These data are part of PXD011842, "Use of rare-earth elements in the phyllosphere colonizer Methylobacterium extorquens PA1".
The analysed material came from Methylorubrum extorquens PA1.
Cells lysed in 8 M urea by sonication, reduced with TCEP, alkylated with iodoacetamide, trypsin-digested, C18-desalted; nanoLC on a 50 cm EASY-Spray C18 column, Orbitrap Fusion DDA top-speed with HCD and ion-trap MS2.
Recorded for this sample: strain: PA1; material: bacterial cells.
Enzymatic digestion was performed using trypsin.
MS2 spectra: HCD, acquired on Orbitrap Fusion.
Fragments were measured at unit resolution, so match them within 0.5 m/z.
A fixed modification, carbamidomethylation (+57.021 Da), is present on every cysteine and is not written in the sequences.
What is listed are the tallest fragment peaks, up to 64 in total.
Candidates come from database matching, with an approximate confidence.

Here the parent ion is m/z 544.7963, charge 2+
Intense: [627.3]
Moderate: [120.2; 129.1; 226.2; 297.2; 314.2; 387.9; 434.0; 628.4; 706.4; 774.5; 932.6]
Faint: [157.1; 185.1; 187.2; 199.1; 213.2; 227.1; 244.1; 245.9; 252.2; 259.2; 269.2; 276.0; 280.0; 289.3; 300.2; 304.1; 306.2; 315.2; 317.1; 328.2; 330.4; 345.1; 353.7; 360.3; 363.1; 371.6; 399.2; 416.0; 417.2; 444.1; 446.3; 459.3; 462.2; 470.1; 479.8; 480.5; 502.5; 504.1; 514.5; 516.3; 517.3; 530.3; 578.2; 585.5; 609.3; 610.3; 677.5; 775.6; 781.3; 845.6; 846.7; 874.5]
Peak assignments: 289.3 = y2+ +NR | 459.3 = y4+ +AV | 530.3 = y5+ +A | 627.3 = y6+ +P | 314.2 = y6++ | 774.5 = y7+ +F | 387.9 = y7++ | 932.6 = y9+ +SA | 244.1 = b3+ +GVS | 315.2 = b4+ +A | 462.2 = b5+ +F | 610.3 = y6-NH3+ | 226.2 = b3-H2O+ | 297.2 = b4-H2O+ | 129.1 = a2+ | 120.2 = immonium F | 628.4 = y6+ 13C | 775.6 = y7+ 13C
Possible sequences: {"GVSAFPAAVNR": "confident"}
Elemental formula: C48H77N15O14; Calculated monoisotopic mass: 1087.5774 Da; Explained intensity: 62%; Observed mass: 1087.578 Da; Order not shown by the fragments: G1-V2, A8-V9, N10-R11